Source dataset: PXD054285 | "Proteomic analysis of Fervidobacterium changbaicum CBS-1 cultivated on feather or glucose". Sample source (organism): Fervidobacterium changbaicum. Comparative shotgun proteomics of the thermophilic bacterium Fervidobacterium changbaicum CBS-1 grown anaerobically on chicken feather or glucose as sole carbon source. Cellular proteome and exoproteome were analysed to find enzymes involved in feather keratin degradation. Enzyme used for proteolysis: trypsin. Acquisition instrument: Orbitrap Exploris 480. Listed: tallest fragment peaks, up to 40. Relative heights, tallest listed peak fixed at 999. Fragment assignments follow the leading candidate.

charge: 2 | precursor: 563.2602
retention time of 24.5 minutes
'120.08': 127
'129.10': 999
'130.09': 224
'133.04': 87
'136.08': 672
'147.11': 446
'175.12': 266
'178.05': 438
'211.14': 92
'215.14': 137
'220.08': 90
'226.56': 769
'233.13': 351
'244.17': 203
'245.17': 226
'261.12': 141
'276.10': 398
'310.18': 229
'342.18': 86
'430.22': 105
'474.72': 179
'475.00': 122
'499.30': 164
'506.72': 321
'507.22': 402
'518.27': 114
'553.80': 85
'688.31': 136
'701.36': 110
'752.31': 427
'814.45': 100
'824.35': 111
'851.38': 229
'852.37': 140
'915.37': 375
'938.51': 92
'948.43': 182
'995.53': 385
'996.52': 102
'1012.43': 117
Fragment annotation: 147.11 (y1), 752.31 (y6), 915.37 (y7), 1012.43 (y8), 506.72 (y8 2+), 211.14 (b2), 129.10 (y1-H2O), 130.09 (y1-NH3), 948.43 (y8-CH4SO), 474.72 (y8-CH4SO 2+), 136.08 (imm(Y)), 507.22 (y8 2+ isotope)
Putative IDs:
#1 IPYEEAM(ox)EK | confident
Monoisotopic mass: 1124.5060 Da
Matched intensity: 44%
Bond coverage: 4 of 8
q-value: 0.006
Source protein: Aspartate--tRNA ligase (aspS, A0ABX5QSK6)